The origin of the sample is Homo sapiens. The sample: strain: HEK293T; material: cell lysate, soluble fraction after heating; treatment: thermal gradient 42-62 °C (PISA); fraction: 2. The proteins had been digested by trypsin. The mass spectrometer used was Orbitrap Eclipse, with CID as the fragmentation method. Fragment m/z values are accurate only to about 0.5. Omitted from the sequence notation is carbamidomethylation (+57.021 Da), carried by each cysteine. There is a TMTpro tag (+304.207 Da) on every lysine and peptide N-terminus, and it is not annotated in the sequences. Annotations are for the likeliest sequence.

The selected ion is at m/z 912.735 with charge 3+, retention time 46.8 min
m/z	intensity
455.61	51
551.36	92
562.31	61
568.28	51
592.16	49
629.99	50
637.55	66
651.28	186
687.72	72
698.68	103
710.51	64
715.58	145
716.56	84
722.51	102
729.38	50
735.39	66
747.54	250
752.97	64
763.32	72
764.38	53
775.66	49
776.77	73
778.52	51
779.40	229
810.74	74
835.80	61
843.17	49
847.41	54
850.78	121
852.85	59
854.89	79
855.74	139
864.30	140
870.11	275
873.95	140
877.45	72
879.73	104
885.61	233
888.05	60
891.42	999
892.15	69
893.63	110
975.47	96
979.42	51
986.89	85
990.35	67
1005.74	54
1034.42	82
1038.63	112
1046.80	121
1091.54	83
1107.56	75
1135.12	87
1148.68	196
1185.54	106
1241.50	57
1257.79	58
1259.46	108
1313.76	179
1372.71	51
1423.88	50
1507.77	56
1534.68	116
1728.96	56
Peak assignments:
- 747.54: y8
- 1091.54: y12
- 1148.68: y13 +G
- 979.42: y19^2+
- 651.28: b3 +M[Oxidation]QA
- 779.40: b4 +Q
- 1038.63: b6 +MQ
- 1241.50: b21^2+
- 873.95: b22^3+ +H
- 629.99: y14-H2O^2+
- 893.63: b5-NH3
- 843.17: b12-H2O^2+
- 1034.42: y11 or y20-H2O^2+
Best hit: M[Oxidation]QAQMQM[Dioxidation]QMQGGDGDGGALGHHV
Certainty: 0.20
Other contenders: M[Oxidation]QAQMQMQM[Dioxidation]QGGDGDGGALGHHV (0.15)
Measured neutral mass: 2735.183 Da